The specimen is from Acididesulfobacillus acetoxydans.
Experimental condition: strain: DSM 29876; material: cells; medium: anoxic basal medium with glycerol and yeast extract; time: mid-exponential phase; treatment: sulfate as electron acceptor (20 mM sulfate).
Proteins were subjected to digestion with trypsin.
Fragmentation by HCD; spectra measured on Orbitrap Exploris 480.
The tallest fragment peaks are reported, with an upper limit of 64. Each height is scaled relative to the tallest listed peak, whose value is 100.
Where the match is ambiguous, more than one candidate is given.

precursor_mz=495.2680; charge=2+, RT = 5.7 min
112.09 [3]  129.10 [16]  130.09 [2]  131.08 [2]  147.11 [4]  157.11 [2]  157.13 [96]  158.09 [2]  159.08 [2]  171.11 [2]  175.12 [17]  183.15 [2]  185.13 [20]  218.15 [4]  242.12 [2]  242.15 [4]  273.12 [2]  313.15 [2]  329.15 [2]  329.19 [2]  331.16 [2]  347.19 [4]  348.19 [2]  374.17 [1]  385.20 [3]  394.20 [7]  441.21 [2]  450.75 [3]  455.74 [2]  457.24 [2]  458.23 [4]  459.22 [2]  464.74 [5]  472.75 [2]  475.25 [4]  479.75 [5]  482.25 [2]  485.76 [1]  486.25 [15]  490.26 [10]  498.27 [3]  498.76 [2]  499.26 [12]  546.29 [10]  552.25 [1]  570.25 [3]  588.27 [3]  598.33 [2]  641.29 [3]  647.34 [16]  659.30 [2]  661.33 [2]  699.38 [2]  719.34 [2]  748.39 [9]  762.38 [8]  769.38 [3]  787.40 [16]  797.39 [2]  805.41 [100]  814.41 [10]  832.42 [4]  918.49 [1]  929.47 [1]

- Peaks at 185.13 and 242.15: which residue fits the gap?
  The spacing of 57.02 matches glycine (G), whose residue mass is 57.02.

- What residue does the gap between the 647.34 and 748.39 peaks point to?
  Peak-to-peak difference 101.05; matches threonine (T), residue mass 101.05.

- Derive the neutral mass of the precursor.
  988.521 Da, found by subtracting 1.00728 from the m/z and multiplying the difference by 2.

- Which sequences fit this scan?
  #1 AIGTTAQEAK (0.99)

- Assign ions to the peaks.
  y1 at 147.11; y2 at 218.15; y3 at 347.19; y4 at 475.25; y5 at 546.29; y6 at 647.34; y7 at 748.39; y8 at 805.41; y9 at 918.49; b2 at 185.13; b3 at 242.15; y1-H2O at 129.10; y1-NH3 at 130.09; y4-H2O at 457.24; y4-NH3 at 458.23; y8-H2O at 787.40; y8-H2O 2+ at 394.20; y9-H2O 2+ at 450.75; a2 at 157.13; GT-CO internal at 131.08; GT internal at 159.08; IG internal at 171.11; AQE internal at 329.15; GTTA internal at 331.16

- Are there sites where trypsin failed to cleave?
  Missed sites: 0.